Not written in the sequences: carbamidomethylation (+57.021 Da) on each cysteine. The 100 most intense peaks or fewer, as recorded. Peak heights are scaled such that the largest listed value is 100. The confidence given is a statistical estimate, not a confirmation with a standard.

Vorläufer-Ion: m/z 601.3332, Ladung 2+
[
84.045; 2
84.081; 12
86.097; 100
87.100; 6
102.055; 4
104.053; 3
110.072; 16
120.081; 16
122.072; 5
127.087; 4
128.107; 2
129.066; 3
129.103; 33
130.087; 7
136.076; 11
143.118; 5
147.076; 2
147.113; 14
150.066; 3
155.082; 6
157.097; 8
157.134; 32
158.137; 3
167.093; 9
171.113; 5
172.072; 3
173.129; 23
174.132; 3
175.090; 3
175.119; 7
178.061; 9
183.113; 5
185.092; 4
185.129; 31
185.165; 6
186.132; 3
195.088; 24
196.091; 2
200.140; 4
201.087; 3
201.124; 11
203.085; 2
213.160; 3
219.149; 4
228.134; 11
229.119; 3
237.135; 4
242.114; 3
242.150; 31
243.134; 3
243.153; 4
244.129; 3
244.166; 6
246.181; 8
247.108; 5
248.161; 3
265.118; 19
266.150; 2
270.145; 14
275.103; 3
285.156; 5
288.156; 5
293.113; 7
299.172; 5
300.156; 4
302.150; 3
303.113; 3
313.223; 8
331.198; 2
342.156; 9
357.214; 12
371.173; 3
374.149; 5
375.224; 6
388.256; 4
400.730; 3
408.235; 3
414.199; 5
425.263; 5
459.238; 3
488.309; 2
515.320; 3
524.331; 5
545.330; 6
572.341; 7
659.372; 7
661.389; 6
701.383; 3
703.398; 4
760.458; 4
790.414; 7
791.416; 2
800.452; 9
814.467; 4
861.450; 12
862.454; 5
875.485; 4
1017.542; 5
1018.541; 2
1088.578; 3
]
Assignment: IAGVAMNGIEVK (99%)
Modified residues: none | Precursor mass error: -1.5 ppm | Matched intensity: 51% | Cleavages seen: 11 of 11 | Organism: Staphylococcus aureus | Precursor neutral mass: 1200.652 Da | Termini: one end was not made by the enzyme | Order not shown by the fragments: none
Identified fragments: 86.097 [Imm-L/I], 129.103 [y1-H2O], 157.134 [a2], 242.150 [b3], 185.129 [b2], 147.113 [y1], 861.450 [y8], 84.081 [Imm-K-NH3], 357.214 [y3-H2O], 228.134 [int. AGV], 246.181 [y2], 659.372 [y6], 130.087 [y1-NH3], 790.414 [y7], 545.330 [y5], 375.224 [y3], 87.100 [Imm-L/I M+1], 285.156 [int. NGI], 862.454 [y8 M+1], 1017.542 [y10], 374.149 [int. AMNG], 299.172 [int. AGVA], 414.199 [int. NGIE], 300.156 [int. GIE], 243.153 [b3 M+1], 102.055 [Imm-E], 303.113 [int. MNG], 104.053 [Imm-M], 158.137 [a2 M+1], 1088.578 [y11], 186.132 [b2 M+1], 84.045 [Imm-E-H2O], 791.416 [y7 M+1], 1018.541 [y10 M+1], 488.309 [y4]

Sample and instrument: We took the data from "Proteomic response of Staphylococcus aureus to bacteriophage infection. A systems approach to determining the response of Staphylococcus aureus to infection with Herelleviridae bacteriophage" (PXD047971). Taxon: Staphylococcus aureus. Enzyme: trypsin. Acquisition was done on Q Exactive HF.